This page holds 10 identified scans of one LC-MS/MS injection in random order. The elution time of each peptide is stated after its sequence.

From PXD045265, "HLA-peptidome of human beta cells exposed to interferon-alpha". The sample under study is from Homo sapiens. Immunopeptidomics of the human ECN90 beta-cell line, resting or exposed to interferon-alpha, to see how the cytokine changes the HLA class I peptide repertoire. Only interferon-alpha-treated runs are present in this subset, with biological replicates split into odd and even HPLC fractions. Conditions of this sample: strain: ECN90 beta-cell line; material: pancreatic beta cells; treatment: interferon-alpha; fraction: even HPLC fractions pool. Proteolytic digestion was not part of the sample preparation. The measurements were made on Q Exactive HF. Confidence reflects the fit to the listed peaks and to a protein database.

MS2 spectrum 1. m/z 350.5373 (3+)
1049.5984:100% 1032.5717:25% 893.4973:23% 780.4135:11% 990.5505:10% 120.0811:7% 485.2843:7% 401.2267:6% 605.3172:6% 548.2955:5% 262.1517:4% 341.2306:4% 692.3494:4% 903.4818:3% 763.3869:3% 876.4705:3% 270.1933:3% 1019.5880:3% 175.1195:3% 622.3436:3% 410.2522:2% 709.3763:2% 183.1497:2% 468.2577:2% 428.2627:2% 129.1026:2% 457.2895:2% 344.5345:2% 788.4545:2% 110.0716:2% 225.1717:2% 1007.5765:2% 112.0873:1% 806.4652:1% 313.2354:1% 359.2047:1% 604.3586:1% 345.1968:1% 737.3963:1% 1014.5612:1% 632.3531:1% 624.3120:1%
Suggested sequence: RLASGFRSR
Estimated probability: 0.99
Explained peaks: 175.1195 is y1, 262.1517 is y2, 622.3436 is y5, 709.3763 is y6, 780.4135 is y7, 893.4973 is y8, 270.1933 is b2, 341.2306 is b3, 428.2627 is b4, 485.2843 is b5, 632.3531 is b6, 788.4545 is b7, 401.2267 is y3-NH3, 548.2955 is y4-NH3, 605.3172 is y5-NH3, 692.3494 is y6-NH3, 763.3869 is y7-NH3, 876.4705 is y8-NH3, 410.2522 is b4-H2O, 468.2577 is b5-NH3, 313.2354 is a3, 457.2895 is a5, 604.3586 is a6, 344.5345 is p-H2O³⁺, 1049.5984 is p, 112.0873 is imm(R-NH3), 120.0811 is imm(F)
Eluted at 25.6 min

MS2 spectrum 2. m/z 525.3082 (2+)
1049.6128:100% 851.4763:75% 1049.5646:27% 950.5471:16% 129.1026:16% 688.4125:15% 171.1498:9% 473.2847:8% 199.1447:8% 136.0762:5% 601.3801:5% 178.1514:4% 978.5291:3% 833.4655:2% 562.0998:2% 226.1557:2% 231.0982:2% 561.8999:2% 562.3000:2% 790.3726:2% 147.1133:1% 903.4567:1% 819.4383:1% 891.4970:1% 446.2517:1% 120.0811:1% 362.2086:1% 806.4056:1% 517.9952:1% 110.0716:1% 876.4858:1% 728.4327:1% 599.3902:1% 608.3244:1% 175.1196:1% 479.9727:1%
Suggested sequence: VVYSKGLQR
Estimated probability: 0.99
Explained peaks: 175.1196 is y1, 473.2847 is y4, 601.3801 is y5, 688.4125 is y6, 851.4763 is y7, 950.5471 is y8, 199.1447 is b2, 362.2086 is b3, 833.4655 is y7-H2O, 171.1498 is a2, 1049.6128 is p, 136.0762 is imm(Y)
Eluted at 29.3 min

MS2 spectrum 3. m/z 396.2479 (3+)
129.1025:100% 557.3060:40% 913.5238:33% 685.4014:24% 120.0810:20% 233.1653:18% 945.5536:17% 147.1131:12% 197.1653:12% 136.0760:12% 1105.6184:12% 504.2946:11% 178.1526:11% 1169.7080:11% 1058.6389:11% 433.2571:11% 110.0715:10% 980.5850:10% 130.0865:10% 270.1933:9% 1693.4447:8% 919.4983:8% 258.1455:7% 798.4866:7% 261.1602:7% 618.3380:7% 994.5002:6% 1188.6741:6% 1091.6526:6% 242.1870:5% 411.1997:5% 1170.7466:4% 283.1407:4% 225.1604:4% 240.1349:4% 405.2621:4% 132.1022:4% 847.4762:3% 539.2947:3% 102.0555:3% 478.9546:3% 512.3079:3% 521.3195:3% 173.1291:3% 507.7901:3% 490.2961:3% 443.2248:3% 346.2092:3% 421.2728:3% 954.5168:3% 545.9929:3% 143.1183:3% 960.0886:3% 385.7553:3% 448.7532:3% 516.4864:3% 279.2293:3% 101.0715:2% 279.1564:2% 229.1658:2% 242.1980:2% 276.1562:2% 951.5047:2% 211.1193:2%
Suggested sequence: KIFIKPNAQK
Estimated probability: 0.99
Explained peaks: 147.1131 is y1, 346.2092 is y3, 557.3060 is y5, 279.1564 is y5²⁺, 685.4014 is y6, 798.4866 is y7, 945.5536 is y8, 1058.6389 is y9, 242.1870 is b2, 421.2728 is b7²⁺, 129.1025 is y1-H2O, 130.0865 is y1-NH3, 258.1455 is y2-NH3, 443.2248 is y4-NH3, 225.1604 is b2-NH3, 512.3079 is b9-NH3²⁺, 283.1407 is internal PNA, 411.1997 is internal PNAQ, 101.0715 is imm(Q), 120.0810 is imm(F)
Eluted at 27.8 min

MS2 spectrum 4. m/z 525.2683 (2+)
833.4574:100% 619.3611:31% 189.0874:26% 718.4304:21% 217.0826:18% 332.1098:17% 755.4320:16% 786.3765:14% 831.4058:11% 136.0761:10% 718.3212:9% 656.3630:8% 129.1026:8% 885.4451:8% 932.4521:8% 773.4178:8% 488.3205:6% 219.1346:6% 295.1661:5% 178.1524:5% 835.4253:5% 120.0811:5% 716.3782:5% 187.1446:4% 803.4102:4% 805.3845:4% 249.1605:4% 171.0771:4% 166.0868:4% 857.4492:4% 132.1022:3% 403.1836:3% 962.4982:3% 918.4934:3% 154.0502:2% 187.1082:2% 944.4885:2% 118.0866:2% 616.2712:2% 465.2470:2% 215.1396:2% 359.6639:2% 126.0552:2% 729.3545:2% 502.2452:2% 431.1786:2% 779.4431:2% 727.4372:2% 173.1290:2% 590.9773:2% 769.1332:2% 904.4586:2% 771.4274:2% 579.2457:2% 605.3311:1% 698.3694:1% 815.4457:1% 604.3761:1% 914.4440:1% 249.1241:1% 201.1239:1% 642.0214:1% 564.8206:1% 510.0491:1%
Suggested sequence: SEDVMRITV
Estimated probability: 0.99
Explained peaks: 118.0866 is y1, 219.1346 is y2, 488.3205 is y4, 619.3611 is y5, 718.4304 is y6, 833.4574 is y7, 962.4982 is y8, 217.0826 is b2, 332.1098 is b3, 431.1786 is b4, 718.3212 is b6, 359.6639 is b6²⁺, 831.4058 is b7, 932.4521 is b8, 201.1239 is y2-H2O, 815.4457 is y7-H2O, 944.4885 is y8-H2O, 914.4440 is b8-H2O, 189.0874 is a2, 403.1836 is a4, 803.4102 is a7, 904.4586 is a8, 187.1446 is internal IT-CO, 215.1396 is internal IT, 502.2452 is internal DVMR
Eluted at 58.5 min

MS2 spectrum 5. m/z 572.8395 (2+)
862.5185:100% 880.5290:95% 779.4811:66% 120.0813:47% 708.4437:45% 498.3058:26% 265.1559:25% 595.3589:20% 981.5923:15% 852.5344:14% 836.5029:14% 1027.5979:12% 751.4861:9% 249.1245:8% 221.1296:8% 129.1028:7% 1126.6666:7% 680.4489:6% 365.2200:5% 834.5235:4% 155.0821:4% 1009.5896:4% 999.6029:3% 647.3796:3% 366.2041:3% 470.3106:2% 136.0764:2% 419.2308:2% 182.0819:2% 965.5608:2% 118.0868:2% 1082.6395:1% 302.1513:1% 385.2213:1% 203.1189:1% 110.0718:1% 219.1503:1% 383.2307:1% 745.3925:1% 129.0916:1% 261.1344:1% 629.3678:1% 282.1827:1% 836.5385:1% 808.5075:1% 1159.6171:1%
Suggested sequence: REVLPLATFV
Estimated probability: 0.99
Explained peaks: 118.0868 is y1, 265.1559 is y2, 366.2041 is y3, 647.3796 is y6, 385.2213 is b3, 498.3058 is b4, 595.3589 is b5, 708.4437 is b6, 779.4811 is b7, 880.5290 is b8, 1027.5979 is b9, 419.2308 is y4-H2O, 629.3678 is y6-H2O, 862.5185 is b8-H2O, 1009.5896 is b9-H2O, 470.3106 is a4, 680.4489 is a6, 751.4861 is a7, 852.5344 is a8, 999.6029 is a9, 221.1296 is internal TF-CO, 249.1245 is internal TF, 282.1827 is internal PLA, 383.2307 is internal PLAT, 120.0813 is imm(F)
Eluted at 77.2 min

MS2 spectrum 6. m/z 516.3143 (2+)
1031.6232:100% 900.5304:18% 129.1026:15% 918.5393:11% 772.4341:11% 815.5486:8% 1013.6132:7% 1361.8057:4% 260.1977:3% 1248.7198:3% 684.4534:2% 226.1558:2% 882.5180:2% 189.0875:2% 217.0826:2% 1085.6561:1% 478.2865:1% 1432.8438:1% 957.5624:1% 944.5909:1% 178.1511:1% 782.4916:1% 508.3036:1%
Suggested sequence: SEGTRIKKI
Estimated probability: 0.99
Explained peaks: 260.1977 is y2, 815.5486 is y7, 944.5909 is y8, 217.0826 is b2, 772.4341 is b7, 900.5304 is b8, 882.5180 is b8-H2O, 189.0875 is a2, 1031.6232 is p
Eluted at 24.9 min

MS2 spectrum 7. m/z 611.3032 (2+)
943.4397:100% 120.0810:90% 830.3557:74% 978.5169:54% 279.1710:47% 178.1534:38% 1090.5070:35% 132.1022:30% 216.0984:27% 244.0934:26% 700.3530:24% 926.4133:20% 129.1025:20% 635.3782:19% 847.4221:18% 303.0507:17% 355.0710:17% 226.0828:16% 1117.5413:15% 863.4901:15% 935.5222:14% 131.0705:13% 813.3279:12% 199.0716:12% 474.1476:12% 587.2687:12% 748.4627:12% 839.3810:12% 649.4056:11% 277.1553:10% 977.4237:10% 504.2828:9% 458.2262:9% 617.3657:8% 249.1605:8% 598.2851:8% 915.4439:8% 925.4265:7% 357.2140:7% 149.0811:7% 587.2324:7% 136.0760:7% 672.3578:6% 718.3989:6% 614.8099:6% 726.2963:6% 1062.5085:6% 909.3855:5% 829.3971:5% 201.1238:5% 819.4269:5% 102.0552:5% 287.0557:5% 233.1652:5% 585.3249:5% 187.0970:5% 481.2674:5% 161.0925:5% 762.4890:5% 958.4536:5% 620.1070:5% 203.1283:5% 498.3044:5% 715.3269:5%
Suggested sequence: NEDDLKDIFL
Estimated probability: 0.99
Explained peaks: 132.1022 is y1, 279.1710 is y2, 635.3782 is y5, 748.4627 is y6, 863.4901 is y7, 978.5169 is y8, 244.0934 is b2, 474.1476 is b4, 587.2324 is b5, 715.3269 is b6, 830.3557 is b7, 943.4397 is b8, 1090.5070 is b9, 617.3657 is y5-H2O, 226.0828 is b2-H2O, 813.3279 is b7-NH3, 925.4265 is b8-H2O, 926.4133 is b8-NH3, 216.0984 is a2, 915.4439 is a8, 1062.5085 is a9, 357.2140 is internal DLK, 504.2828 is internal KDIF, 102.0552 is imm(E), 120.0810 is imm(F)
Eluted at 80.1 min

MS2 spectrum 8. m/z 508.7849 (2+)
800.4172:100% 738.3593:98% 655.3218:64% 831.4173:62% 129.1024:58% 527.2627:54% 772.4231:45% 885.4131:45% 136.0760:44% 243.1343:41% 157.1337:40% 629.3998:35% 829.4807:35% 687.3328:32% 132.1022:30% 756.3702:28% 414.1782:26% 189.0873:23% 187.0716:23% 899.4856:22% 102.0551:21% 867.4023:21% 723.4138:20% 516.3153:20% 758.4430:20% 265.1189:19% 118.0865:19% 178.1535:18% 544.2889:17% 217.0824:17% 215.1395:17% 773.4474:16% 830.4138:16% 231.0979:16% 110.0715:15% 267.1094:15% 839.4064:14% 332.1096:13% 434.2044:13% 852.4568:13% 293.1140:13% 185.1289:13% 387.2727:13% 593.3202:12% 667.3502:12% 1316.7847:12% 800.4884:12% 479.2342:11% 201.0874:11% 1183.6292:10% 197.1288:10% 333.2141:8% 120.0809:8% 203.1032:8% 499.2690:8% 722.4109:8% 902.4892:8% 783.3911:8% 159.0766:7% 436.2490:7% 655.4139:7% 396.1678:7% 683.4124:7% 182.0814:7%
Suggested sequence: SEDIKNLVV
Estimated probability: 0.95
Explained peaks: 118.0865 is y1, 800.4884 is y7, 217.0824 is b2, 332.1096 is b3, 687.3328 is b6, 800.4172 is b7, 899.4856 is b8, 783.3911 is b7-NH3, 189.0873 is a2, 772.4231 is a7, 102.0551 is imm(E)
Eluted at 57.0 min

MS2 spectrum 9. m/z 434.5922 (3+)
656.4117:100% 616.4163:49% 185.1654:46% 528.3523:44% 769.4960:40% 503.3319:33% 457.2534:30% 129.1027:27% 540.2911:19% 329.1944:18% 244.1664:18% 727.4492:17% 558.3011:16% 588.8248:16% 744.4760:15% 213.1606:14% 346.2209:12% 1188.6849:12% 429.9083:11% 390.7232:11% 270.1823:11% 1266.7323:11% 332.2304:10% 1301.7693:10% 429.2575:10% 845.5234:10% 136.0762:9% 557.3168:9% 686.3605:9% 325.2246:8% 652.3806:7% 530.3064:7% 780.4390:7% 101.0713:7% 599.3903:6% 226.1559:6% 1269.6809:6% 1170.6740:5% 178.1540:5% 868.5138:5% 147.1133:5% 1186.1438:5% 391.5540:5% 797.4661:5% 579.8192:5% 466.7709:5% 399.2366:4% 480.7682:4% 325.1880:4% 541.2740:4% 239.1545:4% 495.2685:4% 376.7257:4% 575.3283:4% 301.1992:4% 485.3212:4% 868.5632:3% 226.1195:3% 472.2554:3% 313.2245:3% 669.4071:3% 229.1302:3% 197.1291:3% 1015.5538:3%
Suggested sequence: RTAQTQLSRKL
Estimated probability: 0.99
Explained peaks: 503.3319 is y4, 616.4163 is y5, 744.4760 is y6, 845.5234 is y7, 329.1944 is b3, 457.2534 is b4, 229.1302 is b4²⁺, 558.3011 is b5, 686.3605 is b6, 1170.6740 is b10, 485.3212 is y4-H2O, 599.3903 is y5-NH3, 727.4492 is y6-NH3, 540.2911 is b5-H2O, 541.2740 is b5-NH3, 301.1992 is a3, 429.2575 is a4, 530.3064 is a5, 1301.7693 is p, 101.0713 is imm(Q)
Eluted at 27.6 min

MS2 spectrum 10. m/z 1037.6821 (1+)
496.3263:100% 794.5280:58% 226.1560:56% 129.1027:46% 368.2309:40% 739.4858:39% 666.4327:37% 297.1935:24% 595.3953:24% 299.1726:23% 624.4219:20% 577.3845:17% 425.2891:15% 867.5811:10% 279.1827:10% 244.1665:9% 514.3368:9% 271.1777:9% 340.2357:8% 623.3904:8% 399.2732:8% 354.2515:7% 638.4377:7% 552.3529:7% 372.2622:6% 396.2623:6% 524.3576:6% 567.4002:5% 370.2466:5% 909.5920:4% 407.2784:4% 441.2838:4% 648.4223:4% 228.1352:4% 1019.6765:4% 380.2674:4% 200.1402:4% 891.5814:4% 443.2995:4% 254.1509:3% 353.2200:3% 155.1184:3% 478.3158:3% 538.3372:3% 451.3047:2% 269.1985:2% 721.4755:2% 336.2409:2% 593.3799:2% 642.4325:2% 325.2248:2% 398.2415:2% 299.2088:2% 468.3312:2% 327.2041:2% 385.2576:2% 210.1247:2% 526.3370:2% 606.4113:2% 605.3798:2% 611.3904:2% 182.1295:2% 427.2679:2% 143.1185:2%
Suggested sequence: AVKPKAAKPK
Estimated probability: 0.99
Explained peaks: 244.1665 is y2, 372.2622 is y3, 443.2995 is y4, 514.3368 is y5, 642.4325 is y6, 739.4858 is y7, 867.5811 is y8, 299.2088 is b3, 396.2623 is b4, 524.3576 is b5, 595.3953 is b6, 666.4327 is b7, 794.5280 is b8, 891.5814 is b9, 129.1027 is y1-H2O, 226.1560 is y2-H2O, 354.2515 is y3-H2O, 425.2891 is y4-H2O, 577.3845 is b6-H2O, 648.4223 is b7-H2O, 143.1185 is a2, 567.4002 is a6, 638.4377 is a7, 1019.6765 is p-H2O, 271.1777 is internal KAA, 297.1935 is internal PKA, 325.2248 is internal VKP, 368.2309 is internal PKAA, 399.2732 is internal KAAK, 496.3263 is internal PKAAK, 593.3799 is internal PKAAKP
Eluted at 19.7 min